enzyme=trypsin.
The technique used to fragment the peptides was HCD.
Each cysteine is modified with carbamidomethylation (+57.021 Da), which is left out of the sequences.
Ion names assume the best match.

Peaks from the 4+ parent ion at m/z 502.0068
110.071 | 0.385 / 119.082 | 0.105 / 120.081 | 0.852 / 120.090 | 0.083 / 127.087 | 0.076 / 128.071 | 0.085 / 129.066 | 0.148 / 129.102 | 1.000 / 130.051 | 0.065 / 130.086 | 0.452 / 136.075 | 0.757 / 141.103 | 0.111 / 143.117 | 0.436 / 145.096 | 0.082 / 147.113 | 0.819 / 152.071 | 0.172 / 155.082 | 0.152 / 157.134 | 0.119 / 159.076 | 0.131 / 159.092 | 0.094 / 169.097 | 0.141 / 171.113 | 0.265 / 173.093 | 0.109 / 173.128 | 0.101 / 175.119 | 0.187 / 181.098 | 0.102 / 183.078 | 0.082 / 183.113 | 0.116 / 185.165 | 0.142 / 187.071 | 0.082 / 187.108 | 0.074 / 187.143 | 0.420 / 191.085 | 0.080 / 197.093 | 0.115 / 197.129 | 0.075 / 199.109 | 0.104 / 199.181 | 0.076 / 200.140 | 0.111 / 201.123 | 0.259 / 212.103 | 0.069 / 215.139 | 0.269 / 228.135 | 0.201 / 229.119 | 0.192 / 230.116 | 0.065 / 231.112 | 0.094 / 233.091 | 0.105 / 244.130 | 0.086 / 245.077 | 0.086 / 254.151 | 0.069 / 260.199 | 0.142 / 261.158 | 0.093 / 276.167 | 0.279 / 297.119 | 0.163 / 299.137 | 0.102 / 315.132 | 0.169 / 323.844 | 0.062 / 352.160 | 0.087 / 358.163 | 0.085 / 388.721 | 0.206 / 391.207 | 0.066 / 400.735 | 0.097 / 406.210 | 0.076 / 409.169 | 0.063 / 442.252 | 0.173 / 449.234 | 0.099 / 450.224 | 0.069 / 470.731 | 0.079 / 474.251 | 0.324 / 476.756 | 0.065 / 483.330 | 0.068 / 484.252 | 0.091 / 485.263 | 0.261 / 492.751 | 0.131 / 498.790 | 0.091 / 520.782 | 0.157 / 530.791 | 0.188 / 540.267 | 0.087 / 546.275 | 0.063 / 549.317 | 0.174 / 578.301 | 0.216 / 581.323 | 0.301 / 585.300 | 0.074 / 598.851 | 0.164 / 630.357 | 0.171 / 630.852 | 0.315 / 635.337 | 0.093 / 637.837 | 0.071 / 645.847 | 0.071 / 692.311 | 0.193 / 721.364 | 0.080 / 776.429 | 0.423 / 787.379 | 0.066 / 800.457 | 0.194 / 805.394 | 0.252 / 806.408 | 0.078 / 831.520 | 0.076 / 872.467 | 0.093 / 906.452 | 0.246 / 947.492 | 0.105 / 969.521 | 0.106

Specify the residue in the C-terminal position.
R (arginine).

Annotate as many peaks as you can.
173.093 = a2, 175.119 = y1, 183.078 = b2-H2O, 276.167 = y2, 297.119 = b3-H2O, 315.132 = b3, 400.735 = y7^2+, 442.252 = y8-CH4SO^2+, 474.251 = y8^2+, 484.252 = y4-H2O, 530.791 = y9^2+, 549.317 = y10-CH4SO^2+, 581.323 = y10^2+, 598.851 = y11-CH4SO^2+, 630.357 = y5, 630.852 = y11^2+, 800.457 = y7, 947.492 = y8

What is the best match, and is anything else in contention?
EANMEGIVTIM[+15.9949]GLKPETR 0.99

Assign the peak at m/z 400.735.
m/z 400.735 represents y7^2+, namely the last 7 residues (GLKPETR), charge 2+.

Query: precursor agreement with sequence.
Error in ppm: -1.9 (calculated m/z 502.0078).